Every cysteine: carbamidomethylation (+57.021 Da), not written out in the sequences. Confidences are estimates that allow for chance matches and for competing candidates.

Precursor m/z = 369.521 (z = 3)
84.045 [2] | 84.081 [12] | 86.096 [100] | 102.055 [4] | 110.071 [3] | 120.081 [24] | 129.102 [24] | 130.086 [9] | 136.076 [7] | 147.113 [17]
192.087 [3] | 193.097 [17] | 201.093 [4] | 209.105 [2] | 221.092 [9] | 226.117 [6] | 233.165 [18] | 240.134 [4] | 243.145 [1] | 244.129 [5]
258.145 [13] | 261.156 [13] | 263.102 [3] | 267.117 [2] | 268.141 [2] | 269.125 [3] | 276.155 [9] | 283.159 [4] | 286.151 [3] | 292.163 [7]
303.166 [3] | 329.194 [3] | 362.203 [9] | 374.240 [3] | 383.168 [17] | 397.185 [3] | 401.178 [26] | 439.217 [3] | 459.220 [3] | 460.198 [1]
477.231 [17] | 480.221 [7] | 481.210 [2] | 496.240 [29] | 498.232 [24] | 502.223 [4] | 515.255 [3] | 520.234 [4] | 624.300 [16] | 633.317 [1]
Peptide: ERDPIGYEK
Chance of being right: 99%
Formula: C48H75N13O17
Theoretical neutral mass: 1105.5404 Da
Explained intensity: 68%
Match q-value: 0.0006
Measured neutral mass: 1105.541 Da
Residues the ladder does not order: E1-R2
Explained peaks: 84.045 imm(E-H2O) | 84.081 imm(K-NH3) | 86.096 imm(L/I) | 102.055 a1 | 129.102 y1-H2O | 130.086 y1-NH3 | 136.076 imm(Y) | 147.113 y1 | 192.087 b3-H2O++ | 193.097 GY-CO internal | 201.093 b3++ | 221.092 GY internal | 258.145 y2-H2O | 268.141 b2-H2O | 269.125 b2-NH3 | 276.155 y2 | 286.151 b2 | 383.168 b3-H2O | 401.178 b3 | 439.217 y3 | 480.221 b4-H2O | 496.240 y4 | 498.232 b4

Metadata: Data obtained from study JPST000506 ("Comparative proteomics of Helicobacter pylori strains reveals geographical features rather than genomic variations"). Conditions of this sample: organism: Helicobacter pylori. The digestion used trypsin.